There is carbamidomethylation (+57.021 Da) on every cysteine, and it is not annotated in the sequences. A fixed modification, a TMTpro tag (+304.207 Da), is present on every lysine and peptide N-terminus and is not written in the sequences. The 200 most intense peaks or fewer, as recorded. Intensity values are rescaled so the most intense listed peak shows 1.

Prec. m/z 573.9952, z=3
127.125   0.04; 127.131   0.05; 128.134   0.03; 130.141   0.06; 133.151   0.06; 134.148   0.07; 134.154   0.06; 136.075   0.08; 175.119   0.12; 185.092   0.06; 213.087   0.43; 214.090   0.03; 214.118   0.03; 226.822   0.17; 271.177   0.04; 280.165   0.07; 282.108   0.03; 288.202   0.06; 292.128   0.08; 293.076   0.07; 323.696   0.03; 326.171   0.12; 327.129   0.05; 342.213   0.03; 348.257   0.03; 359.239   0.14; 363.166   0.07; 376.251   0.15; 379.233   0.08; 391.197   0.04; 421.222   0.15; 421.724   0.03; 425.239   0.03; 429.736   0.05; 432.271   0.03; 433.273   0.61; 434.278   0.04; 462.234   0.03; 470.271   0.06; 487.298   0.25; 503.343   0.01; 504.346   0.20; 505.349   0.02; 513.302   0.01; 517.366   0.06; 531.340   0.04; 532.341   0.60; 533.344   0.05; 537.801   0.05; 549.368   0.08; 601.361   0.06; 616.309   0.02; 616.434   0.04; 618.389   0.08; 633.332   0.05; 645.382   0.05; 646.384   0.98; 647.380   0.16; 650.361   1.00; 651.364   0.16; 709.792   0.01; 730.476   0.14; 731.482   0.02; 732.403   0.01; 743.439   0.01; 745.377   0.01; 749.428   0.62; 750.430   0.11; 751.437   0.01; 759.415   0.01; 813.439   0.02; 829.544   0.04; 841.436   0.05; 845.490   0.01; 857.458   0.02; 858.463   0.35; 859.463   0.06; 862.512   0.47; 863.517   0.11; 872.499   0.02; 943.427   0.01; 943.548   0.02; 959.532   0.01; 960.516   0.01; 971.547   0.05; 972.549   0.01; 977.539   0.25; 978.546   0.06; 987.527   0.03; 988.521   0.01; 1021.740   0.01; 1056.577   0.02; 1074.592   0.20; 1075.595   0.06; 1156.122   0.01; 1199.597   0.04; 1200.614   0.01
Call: AGVNPDLVYQAIR, probability 0.99
Modified residues: only the fixed ones | Molecular formula: C71[13C]7H127N19[15N]2O22 | Precursor error: -0.1 ppm | Backbone bonds with an ion: 12 of 12 | Precursor neutral mass: 1718.964 Da | Residues whose order the peaks leave open: none
Annotated peaks: 175.119 y_1, 288.202 y_2, 359.239 y_3, 487.298 y_4, 650.361 y_5, 749.428 y_6, 862.512 y_7, 977.539 y_8, 1074.592 y_9, 537.801 y_9 2+, 376.251 b_1, 433.273 b_2, 532.341 b_3, 646.384 b_4, 743.439 b_5, 858.463 b_6, 971.547 b_7, 271.177 y_2-NH3, 342.213 y_3-NH3, 470.271 y_4-NH3, 633.332 y_5-NH3, 732.403 y_6-NH3, 845.490 y_7-NH3, 959.532 y_8-H2O, 960.516 y_8-NH3, 1056.577 y_9-H2O, 841.436 b_6-NH3, 348.257 a_1, 504.346 a_3, 618.389 a_4, 943.548 a_7, 185.092 internal-PD-CO, 213.087 internal-PD, 214.118 internal-VN, 292.128 internal-YQ, 326.171 internal-PDL, 327.129 internal-NPD, 363.166 internal-YQA, 391.197 internal-VYQ, 425.239 internal-PDLV, 462.234 internal-VYQA, 136.075 imm Y, 127.125 tag reporter, 127.131 tag reporter, 128.134 tag reporter, 130.141 tag reporter, 133.151 tag reporter, 134.148 tag reporter, 134.154 tag reporter, 214.090 internal-PD isotope, 434.278 b_2 isotope, 505.349 a_3 isotope, 533.344 b_3 isotope, 651.364 y_5 isotope, 750.430 y_6 isotope, 751.437 y_6 2nd isotope, 859.463 b_6 isotope, 863.517 y_7 isotope, 972.549 b_7 isotope, 978.546 y_8 isotope, 1075.595 y_9 isotope

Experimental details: Proteins were cut into peptides with trypsin. The instrument in this experiment was Orbitrap Fusion Lumos.